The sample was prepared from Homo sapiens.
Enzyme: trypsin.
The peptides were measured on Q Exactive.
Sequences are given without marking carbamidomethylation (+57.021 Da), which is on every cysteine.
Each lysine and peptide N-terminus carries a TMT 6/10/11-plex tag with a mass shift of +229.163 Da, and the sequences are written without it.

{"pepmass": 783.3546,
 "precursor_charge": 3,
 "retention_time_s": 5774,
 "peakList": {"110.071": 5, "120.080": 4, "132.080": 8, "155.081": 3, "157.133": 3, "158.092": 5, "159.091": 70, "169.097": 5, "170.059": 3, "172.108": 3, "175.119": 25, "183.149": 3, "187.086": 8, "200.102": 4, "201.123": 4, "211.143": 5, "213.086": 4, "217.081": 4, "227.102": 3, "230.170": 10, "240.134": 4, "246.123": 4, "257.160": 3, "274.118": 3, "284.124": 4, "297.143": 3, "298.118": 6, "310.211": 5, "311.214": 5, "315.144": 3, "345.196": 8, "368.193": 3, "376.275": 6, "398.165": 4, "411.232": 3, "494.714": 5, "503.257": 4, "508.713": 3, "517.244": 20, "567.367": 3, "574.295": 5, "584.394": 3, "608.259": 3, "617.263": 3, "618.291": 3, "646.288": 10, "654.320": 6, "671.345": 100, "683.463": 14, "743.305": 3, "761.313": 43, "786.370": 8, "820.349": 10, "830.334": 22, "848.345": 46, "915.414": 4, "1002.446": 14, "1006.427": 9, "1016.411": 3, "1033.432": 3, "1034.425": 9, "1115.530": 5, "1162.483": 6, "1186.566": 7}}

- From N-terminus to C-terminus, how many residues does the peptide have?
  Residues: 19.

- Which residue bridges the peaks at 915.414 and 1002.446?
  The residue matching the gap of 87.032 is serine (S), residue mass 87.032.

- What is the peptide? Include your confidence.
  DGDEDSWQALSEDPAAQER
Probability: 99%

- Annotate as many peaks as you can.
  y1	175.12
y4	503.26
y5	574.30
y6	671.35
y7	786.37
y8	915.41
y9	1002.45
y10	1115.53
y11	1186.57
b1	345.20
b3	517.24
b4	646.29
b5	761.31
b6	848.35
b7	1034.43
b8	1162.48
y1-17	158.09
y6-17	654.32
b5-18	743.31
b6-18	830.33
b7-18	1016.41
a4	618.29
a6	820.35
a7	1006.43
int. PA	169.10
int. QA-28	172.11
int. QA	200.10
int. LS	201.12
int. DP	213.09
int. SE	217.08
int. PAA	240.13
int. SW-28	246.12
int. SW	274.12
int. DPA	284.12
int. WQ	315.14
int. PAAQ	368.19
imm W	159.09
intact tag	230.17

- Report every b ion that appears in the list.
  b1, b3, b4, b5, b6, b7 and b8.

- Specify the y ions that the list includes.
  y1, y4, y5, y6, y7, y8, y9, y10 and y11.